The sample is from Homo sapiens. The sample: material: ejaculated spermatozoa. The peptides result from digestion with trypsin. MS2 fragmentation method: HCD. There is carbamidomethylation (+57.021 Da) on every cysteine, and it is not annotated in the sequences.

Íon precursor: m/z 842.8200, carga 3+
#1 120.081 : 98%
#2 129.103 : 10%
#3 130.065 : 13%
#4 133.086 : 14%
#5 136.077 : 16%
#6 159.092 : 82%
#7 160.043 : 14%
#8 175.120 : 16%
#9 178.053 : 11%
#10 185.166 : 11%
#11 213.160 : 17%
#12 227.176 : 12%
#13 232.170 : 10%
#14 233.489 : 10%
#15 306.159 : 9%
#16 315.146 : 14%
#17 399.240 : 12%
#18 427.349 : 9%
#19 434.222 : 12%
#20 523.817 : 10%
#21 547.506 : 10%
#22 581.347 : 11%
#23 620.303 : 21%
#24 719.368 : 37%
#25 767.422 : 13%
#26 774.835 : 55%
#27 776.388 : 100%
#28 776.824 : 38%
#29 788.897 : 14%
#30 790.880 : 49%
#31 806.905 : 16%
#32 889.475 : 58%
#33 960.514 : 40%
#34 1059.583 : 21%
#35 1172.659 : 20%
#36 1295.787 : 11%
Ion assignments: 175.120 y1 +R, 306.159 y2 +M, 434.222 y3 +Q, 620.303 y4 +W, 719.368 y5 +V, 776.388 y6 +G, 889.475 y7 +I, 960.514 y8 +A, 1059.583 y9 +V, 1172.659 y10 +L, 213.160 b2 +VL, 399.240 b3 +W, 767.422 b6-H2O, 185.166 a2, 227.176 internal IL, 315.146 internal WQ, 159.092 Imm-W
Putative peptide: VLWWSILQTLILVAIGVWQMR with an M+1 precursor
P(correct): 0.90
Chemical formula: C123H193N29O26S
Calculated mass: 2524.4392 Da
Taxon: Homo sapiens
Order not fixed by the main ion series: V1-L2, W4-I11